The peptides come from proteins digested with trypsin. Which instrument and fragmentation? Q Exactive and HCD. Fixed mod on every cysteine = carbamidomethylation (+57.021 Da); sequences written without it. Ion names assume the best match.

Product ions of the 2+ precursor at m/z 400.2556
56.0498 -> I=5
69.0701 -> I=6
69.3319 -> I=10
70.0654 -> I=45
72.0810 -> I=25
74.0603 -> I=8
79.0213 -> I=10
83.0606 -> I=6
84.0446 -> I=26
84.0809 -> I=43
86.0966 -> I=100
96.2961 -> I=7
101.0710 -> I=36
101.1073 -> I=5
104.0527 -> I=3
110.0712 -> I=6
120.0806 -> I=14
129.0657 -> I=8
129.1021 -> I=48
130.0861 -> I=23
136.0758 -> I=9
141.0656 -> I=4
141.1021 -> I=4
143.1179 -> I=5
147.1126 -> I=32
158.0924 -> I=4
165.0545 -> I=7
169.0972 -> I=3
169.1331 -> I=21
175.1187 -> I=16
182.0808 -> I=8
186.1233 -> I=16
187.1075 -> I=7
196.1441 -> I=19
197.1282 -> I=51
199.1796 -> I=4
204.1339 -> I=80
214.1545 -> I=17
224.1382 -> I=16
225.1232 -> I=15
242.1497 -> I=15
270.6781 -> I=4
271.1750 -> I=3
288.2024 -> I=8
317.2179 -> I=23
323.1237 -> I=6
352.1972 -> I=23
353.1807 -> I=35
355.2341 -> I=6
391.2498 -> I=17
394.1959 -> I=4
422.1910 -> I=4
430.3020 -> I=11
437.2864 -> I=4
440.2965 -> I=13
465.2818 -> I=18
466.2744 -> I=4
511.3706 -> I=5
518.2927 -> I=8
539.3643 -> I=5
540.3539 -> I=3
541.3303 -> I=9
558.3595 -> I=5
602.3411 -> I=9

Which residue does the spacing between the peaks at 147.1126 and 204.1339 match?
The gap equals 57.0213 and corresponds to glycine (G), which has a residue mass of 57.0215.

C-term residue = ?
Lysine (K).

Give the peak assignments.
[(84.0446, "immonium Q-NH3"), (84.0809, "immonium K-NH3"), (86.0966, "immonium L/I"), (101.0710, "a1"), (101.1073, "immonium K"), (129.1021, "y1-H2O"), (130.0861, "y1-NH3"), (147.1126, "y1"), (186.1233, "y2-H2O"), (187.1075, "y2-NH3"), (204.1339, "y2"), (214.1545, "a2"), (224.1382, "b2-H2O"), (225.1232, "b2-NH3"), (242.1497, "b2"), (317.2179, "y3"), (352.1972, "b3-H2O"), (353.1807, "b3-NH3"), (355.2341, "LQL internal"), (391.2498, "p-H2O^2+"), (430.3020, "y4"), (465.2818, "b4-H2O"), (541.3303, "y5-NH3"), (558.3595, "y5")]

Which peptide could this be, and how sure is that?
#1 QLQLIGK (confidence 0.99)

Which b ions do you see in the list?
b2.

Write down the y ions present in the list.
y1, y2, y3, y4 and y5.

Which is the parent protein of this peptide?
Dual-action ribosomal maturation protein DarP (darP, P0A8X1), residues 81 to 87.

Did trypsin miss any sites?
Missed cleavages: none.